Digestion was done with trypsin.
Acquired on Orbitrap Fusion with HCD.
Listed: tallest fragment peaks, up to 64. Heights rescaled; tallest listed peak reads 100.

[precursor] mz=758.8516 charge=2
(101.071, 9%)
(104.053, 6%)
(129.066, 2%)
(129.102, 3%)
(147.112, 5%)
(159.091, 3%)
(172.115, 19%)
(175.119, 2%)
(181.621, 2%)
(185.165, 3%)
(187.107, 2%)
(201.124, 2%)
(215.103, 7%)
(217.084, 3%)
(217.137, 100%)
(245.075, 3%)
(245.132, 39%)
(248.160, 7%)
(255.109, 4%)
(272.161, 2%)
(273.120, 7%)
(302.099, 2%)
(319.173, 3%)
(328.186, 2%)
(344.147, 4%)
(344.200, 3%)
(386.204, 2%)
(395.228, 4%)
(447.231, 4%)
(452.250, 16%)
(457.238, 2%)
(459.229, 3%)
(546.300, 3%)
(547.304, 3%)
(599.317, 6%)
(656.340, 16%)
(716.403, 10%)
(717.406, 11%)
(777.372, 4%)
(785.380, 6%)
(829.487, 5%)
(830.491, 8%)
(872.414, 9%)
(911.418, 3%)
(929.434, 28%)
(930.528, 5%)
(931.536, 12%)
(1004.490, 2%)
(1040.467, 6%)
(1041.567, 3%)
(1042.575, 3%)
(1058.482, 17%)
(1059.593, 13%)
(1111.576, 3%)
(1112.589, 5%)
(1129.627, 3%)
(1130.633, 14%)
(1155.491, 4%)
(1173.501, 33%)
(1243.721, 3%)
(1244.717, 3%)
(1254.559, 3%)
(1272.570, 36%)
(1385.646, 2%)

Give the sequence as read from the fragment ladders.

The neutral mass calculated from the precursor m/z 758.8516 and charge 2+ is 1515.689 Da.

Series: y; read from: C-terminus; start: water plus a proton (19.018):
y1 147.112: +128.094 = K
y2 248.160: +101.048 = T
y3 395.228: +147.068 = F
y4 452.250: +57.022 = G
y5 599.317: +147.067 = F
y6 656.340: +57.023 = G
y7 785.380: +129.040 = E
y8 872.414: +87.034 = S
y9 929.434: +57.020 = G
y10 1058.482: +129.048 = E
y11 1173.501: +115.019 = D
y12 1272.570: +99.069 = V
y13 1385.646: +113.076 = L/I
From the final y ion to the whole peptide (MH+): 131.05 = M

b series, read from the N-terminus, beginning at a proton (1.007):
b2 245.132: +244.125 = possibly F + P, or L/I + M (order not shown)
b3 344.200: +99.068 = V
b4 459.229: +115.029 = D

Peptide: MIVDEGSEGFGFTK | calculated mass: 1515.692 Da. The ladders do not distinguish L from I.

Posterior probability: 99%
Ions assigned: 147.112 (y1); 248.160 (y2); 395.228 (y3); 452.250 (y4); 599.317 (y5); 656.340 (y6); 785.380 (y7); 872.414 (y8); 929.434 (y9); 1058.482 (y10); 1173.501 (y11); 1272.570 (y12); 1385.646 (y13); 245.132 (b2); 344.200 (b3); 459.229 (b4); 129.102 (y1-H2O); 911.418 (y9-H2O); 1040.467 (y10-H2O); 1155.491 (y11-H2O); 1254.559 (y12-H2O); 217.137 (a2); 187.107 (internal-VD-CO); 215.103 (internal-VD); 245.075 (internal-DE); 302.099 (internal-DEG); 328.186 (internal-IVD); 344.147 (internal-VDE); 104.053 (imm. M)